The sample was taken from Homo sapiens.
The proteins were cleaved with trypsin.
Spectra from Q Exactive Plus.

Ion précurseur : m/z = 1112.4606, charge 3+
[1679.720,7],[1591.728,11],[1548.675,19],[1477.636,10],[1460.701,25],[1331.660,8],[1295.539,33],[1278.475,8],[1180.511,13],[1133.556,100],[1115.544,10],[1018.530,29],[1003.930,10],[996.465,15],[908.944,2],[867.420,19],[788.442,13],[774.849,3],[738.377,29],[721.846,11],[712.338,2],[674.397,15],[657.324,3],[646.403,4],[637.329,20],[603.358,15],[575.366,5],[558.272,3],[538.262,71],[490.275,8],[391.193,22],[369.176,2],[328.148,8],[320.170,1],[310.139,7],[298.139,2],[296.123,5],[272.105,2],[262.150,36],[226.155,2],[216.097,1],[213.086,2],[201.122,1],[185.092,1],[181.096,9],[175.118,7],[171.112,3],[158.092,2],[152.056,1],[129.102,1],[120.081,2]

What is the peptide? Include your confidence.
RYGLLANTEDPTEMAS(+79.97)LDS(+79.97)DEETVFESR
Assignment confidence: 0.98

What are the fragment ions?
* 175.12 = y1
* 262.15 = y2
* 391.19 = y3
* 538.26 = y4
* 637.33 = y5
* 738.38 = y6
* 867.42 = y7
* 996.47 = y8
* 1278.48 = y10
* 320.17 = b2
* 490.28 = b4
* 603.36 = b5
* 674.40 = b6
* 788.44 = b7
* 1018.53 = b9
* 1133.56 = b10
* 1331.66 = b12
* 1460.70 = b13
* 1591.73 = b14
* 158.09 = y1-NH3
* 1180.51 = y10-H3PO4
* 1295.54 = y11-H3PO4
* 1115.54 = b10-H2O
* 558.27 = b10-H2O++
* 657.32 = b12-H2O++
* 721.85 = b13-H2O++
* 575.37 = a5
* 646.40 = a6
* 171.11 = int(GL)
* 185.09 = int(DP-CO)
* 201.12 = int(TV)
* 213.09 = int(DP)
* 216.10 = int(NT)
* 310.14 = int(PTE-H2O)
* 328.15 = int(PTE)
* 120.08 = imm F

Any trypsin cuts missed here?
Missed sites: 1, after R1.

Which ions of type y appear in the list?
y1, y2, y3, y4, y5, y6, y7, y8 and y10.

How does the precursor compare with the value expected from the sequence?
Calculated m/z: 1112.4615; error: -0.8 ppm.